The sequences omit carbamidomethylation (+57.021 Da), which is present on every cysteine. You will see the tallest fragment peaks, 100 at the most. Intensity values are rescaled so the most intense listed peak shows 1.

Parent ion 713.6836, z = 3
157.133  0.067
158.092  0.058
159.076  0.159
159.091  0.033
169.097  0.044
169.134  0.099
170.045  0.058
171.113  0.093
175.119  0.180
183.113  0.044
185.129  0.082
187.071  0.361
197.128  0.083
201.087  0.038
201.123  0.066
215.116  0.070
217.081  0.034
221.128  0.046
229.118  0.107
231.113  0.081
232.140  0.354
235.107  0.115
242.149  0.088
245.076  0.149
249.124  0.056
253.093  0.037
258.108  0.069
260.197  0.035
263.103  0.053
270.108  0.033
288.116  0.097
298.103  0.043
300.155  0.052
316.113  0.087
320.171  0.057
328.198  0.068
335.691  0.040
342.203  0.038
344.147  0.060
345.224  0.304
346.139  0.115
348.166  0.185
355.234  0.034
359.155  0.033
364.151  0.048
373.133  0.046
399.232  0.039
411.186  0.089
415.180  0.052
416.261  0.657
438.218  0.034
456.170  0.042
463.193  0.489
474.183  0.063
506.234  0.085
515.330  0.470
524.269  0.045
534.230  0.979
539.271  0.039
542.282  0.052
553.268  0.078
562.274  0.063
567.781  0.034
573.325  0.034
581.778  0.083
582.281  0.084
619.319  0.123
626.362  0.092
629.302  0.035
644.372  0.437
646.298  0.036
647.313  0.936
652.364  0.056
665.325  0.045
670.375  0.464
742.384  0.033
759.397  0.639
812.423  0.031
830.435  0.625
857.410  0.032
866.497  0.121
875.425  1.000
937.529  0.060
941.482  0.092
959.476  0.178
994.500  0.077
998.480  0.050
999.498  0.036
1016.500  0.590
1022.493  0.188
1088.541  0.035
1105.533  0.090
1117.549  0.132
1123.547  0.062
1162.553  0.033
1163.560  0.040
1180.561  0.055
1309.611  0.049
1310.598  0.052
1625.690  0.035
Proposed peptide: [Gln->pyro-Glu]-QVHDALLDFTGEADEVALGR
Match confidence: 0.99
Error: +0.4 ppm
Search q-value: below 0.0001
Taxon: Ruegeria pomeroyi
Peak labels:
175.12,y1
232.14,y2
345.22,y3
416.26,y4
515.33,y5
644.37,y6
759.40,y7
830.44,y8
959.48,y9
1016.50,y10
1117.55,y11
348.17,b3
463.19,b4
534.23,b5
647.31,b6
875.43,b8
438.22,b8^2
1022.49,b9
1123.55,b10
562.27,b10^2
1180.56,b11
1309.61,b12
158.09,y1-NH3
215.12,y2-NH3
328.20,y3-NH3
399.23,y4-NH3
626.36,y6-H2O
812.42,y8-H2O
998.48,y10-H2O
629.30,b6-H2O
742.38,b7-H2O
857.41,b8-H2O
1105.53,b10-H2O
553.27,b10-H2O^2
1162.55,b11-H2O
581.78,b11-H2O^2
646.30,b12-H2O^2
183.11,a2
320.17,a3
506.23,a5
619.32,a6
994.50,a9
157.13,int AL-CO
159.08,int TG
171.11,int VA
185.13,int AL
187.07,int DA
201.09,int EA
201.12,int LD-CO
217.08,int DE-CO
221.13,int FT-CO
229.12,int LD
231.11,int FT-H2O
235.11,int DF-CO
242.15,int ALG
245.08,int DE
249.12,int FT
253.09,int HD
258.11,int GEA
263.10,int DF
298.10,int EAD-H2O
300.16,int DAL
316.11,int EAD
342.20,int LLD
344.15,int DEV
346.14,int DFT-H2O
359.16,int TGEA
364.15,int DFT
373.13,int GEAD
415.18,int ADEV
582.28,b11-H2O^2 iso1
1163.56,b11-H2O iso1

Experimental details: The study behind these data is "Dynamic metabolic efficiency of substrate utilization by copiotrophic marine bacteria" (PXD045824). Species listed for the study: Alteromonas macleodii and Ruegeria pomeroyi DSS-3. Conditions of this sample: strain: DSS-3; material: cells; medium: acetate. Digestion enzyme: trypsin. Tandem mass spectra were obtained on Orbitrap Fusion.